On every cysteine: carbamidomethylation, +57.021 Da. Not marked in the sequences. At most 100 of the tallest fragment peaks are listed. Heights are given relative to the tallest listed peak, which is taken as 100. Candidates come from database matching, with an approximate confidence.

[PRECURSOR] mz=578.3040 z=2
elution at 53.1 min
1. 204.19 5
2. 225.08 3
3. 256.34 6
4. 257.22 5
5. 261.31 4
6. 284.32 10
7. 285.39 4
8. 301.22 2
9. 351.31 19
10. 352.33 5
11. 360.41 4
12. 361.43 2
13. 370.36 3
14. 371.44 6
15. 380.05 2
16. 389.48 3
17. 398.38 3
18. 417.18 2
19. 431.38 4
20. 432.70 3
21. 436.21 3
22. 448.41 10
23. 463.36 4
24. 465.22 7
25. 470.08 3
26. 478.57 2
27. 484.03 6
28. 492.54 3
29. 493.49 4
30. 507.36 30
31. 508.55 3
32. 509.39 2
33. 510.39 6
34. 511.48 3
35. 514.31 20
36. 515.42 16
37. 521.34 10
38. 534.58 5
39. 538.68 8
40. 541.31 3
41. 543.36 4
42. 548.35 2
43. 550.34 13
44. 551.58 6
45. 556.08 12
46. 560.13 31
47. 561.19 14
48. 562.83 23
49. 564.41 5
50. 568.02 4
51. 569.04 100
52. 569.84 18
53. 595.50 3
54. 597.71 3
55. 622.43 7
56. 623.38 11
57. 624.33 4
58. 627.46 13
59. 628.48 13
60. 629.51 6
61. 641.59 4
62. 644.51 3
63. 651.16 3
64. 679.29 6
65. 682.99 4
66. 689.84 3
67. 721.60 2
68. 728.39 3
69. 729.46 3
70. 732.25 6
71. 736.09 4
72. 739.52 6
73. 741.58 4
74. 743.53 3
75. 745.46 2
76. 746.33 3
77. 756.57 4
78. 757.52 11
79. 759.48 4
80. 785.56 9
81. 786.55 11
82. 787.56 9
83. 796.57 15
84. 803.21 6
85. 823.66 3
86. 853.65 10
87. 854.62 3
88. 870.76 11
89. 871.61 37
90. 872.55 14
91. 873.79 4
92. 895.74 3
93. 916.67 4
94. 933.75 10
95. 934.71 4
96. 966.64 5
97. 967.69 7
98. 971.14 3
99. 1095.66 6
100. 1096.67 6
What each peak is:
204.19: y2+
507.36: y4+
895.74: y7+
448.41: y7++
261.31: b2+
796.57: y6+ or b6+
569.04: precursor-H2O++
508.55: y4+ 13C
ID: FLVECFRGK
Estimated confidence: 0.50
Neutral mass: 1154.593 Da

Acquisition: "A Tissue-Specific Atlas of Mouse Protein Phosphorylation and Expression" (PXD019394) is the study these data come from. The sample was obtained from Mus musculus. enzyme=trypsin. Spectra from LTQ Orbitrap, fragmentation method CID. Fragment m/z values are accurate only to about 0.5.